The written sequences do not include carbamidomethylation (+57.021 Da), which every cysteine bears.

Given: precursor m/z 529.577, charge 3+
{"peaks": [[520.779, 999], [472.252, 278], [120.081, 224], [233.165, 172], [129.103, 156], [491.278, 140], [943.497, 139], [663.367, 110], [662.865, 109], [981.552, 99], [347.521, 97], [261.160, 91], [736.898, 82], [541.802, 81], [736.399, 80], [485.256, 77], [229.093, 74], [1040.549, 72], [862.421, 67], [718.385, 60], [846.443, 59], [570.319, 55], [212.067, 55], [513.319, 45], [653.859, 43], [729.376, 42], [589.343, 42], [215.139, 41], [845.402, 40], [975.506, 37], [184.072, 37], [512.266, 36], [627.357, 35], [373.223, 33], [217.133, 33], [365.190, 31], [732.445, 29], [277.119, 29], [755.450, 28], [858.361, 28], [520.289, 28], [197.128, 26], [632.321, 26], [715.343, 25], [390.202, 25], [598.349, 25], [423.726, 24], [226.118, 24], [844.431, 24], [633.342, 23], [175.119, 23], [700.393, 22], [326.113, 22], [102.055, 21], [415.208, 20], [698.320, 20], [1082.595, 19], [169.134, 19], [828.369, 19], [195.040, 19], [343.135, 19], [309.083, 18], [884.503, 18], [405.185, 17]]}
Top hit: VREDEN[Deamidated]NPFYFR [outside chance, 20%] or VREDENN[Deamidated]PFYFR [outside chance, 10%] or something else [favoured, 70%]
Too few site-determining ions to place the modification firmly.
Explained peaks (best match): 175.119 y1 | 485.256 y3 | 632.321 y4 | 729.376 y5 | 365.190 y5 2+ | 858.361 b7 | 120.081 b2-NH3 2+ | 102.055 E immonium

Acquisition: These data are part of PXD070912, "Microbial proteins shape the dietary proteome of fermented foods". Sample conditions: material: tempeh; extract: SDS lysate, S-Trap tryptic peptides. The proteins underwent trypsin digestion. Fragmentation by HCD; spectra measured on Orbitrap Exploris 480.